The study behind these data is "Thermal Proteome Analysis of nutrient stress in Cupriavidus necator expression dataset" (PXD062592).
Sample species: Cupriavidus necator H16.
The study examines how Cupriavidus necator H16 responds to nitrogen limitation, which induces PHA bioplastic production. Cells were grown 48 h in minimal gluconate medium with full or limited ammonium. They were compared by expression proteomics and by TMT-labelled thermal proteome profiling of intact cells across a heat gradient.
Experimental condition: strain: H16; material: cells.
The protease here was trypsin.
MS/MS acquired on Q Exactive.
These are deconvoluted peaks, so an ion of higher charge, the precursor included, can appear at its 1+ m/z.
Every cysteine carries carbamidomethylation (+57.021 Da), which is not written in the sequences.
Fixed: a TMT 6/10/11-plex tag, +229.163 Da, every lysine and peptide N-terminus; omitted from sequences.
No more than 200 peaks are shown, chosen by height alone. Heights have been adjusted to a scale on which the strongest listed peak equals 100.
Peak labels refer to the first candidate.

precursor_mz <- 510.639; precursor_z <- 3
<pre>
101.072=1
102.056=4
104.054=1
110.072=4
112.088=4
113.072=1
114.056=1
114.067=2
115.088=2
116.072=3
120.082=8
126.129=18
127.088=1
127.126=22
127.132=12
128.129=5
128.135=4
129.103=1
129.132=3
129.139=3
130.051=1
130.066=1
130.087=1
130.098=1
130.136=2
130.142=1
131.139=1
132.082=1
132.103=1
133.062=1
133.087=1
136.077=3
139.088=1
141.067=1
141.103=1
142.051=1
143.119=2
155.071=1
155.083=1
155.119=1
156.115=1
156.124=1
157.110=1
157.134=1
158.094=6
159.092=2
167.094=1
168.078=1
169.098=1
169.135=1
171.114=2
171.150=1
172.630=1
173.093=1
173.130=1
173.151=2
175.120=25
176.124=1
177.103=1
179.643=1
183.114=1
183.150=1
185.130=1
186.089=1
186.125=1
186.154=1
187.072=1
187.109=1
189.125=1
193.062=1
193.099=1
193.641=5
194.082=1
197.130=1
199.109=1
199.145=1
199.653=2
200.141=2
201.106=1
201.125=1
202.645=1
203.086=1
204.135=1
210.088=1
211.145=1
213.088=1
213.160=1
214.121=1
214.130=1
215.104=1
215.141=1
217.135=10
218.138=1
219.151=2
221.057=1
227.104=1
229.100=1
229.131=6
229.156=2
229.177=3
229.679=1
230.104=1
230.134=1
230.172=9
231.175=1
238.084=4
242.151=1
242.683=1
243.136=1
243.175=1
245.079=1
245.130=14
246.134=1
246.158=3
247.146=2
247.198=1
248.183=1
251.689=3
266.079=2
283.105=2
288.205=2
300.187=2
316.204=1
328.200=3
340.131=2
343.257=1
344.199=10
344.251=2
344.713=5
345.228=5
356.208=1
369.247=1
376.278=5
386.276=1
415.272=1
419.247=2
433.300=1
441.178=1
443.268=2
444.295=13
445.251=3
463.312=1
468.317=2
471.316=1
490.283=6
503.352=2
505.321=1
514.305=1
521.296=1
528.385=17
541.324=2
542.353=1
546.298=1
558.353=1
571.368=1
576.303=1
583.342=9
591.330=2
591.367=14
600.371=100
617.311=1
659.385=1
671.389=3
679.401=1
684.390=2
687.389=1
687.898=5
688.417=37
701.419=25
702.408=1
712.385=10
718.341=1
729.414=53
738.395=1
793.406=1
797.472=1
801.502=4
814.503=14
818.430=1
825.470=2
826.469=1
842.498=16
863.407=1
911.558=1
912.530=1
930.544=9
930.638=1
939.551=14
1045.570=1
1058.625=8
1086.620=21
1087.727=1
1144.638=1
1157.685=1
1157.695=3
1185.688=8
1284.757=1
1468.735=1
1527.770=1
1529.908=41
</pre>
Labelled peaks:
- 175.12: y1
- 246.16: y2
- 345.23: y3
- 444.30: y4
- 591.37: y5
- 688.42: y6
- 344.71: y6(2+)
- 801.50: y7
- 930.54: y8
- 1045.57: y9
- 1144.64: y10
- 386.28: b1
- 193.64: b1(2+)
- 243.18: b2(2+)
- 600.37: b3
- 729.41: b4
- 842.50: b5
- 939.55: b6
- 1086.62: b7
- 1185.69: b8
- 1284.76: b9
- 157.11: y1-18
- 158.09: y1-17
- 229.13: y2-17
- 328.20: y3-17
- 671.39: y6-17
- 912.53: y8-18
- 468.32: b2-17
- 583.34: b3-17
- 712.39: b4-17
- 356.21: b4-18(2+)
- 825.47: b5-17
- 701.42: a4
- 814.50: a5
- 911.56: a6
- 1058.63: a7
- 1157.70: a8
- 1529.91: p
- 143.12: int(VA-28)
- 171.11: int(VA)
- 171.15: int(VV-28)
- 183.15: int(IP-28)
- 187.11: int(VD-28)
- 199.15: int(VV)
- 211.15: int(IP)
- 215.10: int(VD)
- 215.14: int(EI-28)
- 217.14: int(PF-28)
- 219.15: int(FV-28)
- 243.14: int(EI)
- 245.08: int(DE)
- 245.13: int(PF)
- 247.15: int(FV)
- 344.20: int(PFV)
- 443.27: int(PFVV)
- 514.31: int(PFVVA)
- 102.06: imm E
- 112.09: imm R-17
- 120.08: imm F
- 230.17: whole tag
- 126.13: reporter ion
- 127.13: reporter ion
- 127.13: reporter ion
- 128.13: reporter ion
- 128.14: reporter ion
- 129.13: reporter ion
- 129.14: reporter ion
- 130.14: reporter ion
- 130.14: reporter ion
- 131.14: reporter ion
- 176.12: y1 M+1
- 218.14: int(PF-28) M+1
- 231.18: whole tag M+1
- 246.13: int(PF) M+1
- 826.47: b5-17 M+1
Suggested sequence: RVDEIPFVVAR
Confidence in the match: very strong
Molecular formula: C67[13C]4H117N18[15N]O18 | Matched intensity: 80% | Bonds covered: 10 of 10 | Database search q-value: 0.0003 | From protein: Aconitate hydratase (acnA, Q0K8F1) | Residues: 76-86 | Species: Cupriavidus necator | Observed mass: 1528.895 Da | Termini: one end was not made by the enzyme